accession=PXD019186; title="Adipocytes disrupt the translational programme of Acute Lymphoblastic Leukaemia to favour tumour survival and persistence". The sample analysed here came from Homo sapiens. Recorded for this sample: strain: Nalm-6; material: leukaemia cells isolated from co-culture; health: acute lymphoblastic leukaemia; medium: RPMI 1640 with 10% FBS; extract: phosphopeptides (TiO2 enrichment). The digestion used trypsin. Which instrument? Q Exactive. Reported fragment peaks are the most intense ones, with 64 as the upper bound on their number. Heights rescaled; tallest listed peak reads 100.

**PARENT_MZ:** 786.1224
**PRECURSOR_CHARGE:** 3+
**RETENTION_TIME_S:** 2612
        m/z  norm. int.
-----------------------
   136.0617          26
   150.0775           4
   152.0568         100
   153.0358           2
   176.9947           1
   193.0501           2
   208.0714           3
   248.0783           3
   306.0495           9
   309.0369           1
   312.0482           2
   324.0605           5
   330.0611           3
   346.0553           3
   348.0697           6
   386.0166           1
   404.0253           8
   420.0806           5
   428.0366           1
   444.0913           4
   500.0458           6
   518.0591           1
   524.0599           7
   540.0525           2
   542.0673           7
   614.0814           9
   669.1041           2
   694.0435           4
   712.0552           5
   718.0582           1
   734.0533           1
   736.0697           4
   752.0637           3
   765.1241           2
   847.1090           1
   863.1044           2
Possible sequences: unknown